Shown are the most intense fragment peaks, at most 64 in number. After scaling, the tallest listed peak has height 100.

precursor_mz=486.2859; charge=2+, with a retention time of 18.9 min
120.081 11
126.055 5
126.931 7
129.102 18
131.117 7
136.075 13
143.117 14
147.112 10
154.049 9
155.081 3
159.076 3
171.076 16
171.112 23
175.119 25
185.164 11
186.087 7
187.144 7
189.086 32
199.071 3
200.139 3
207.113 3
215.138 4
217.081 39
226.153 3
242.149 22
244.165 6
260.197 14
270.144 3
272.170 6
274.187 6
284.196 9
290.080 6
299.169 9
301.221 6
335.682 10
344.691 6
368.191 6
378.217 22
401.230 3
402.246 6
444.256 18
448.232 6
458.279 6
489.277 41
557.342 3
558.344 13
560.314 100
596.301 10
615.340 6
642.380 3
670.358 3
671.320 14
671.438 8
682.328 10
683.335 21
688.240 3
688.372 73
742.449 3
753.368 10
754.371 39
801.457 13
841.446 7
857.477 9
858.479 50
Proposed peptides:
* LGLQASQVR (99%)
Modified residues: none
Theoretical neutral mass: 970.5560 Da
Precursor mass error: +1.3 ppm
Matched intensity: 48%
Bond coverage: 8 of 8
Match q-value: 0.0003
Measured neutral mass: 970.557 Da
Order taken from the database: none
Peak assignments:
  143.12 a2
  159.08 internal-AS
  171.11 b2
  175.12 y1
  242.15 internal-LQ
  274.19 y2
  284.20 b3
  299.17 internal-GLQ
  335.68 y6-H2O++
  344.69 y6++
  401.23 y7++
  402.25 y3
  489.28 y4
  560.31 y5
  670.36 y6-H2O
  688.37 y6
  801.46 y7
  841.45 y8-NH3
  858.48 y8

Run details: Protease for the digest: trypsin. Fragmentation: HCD.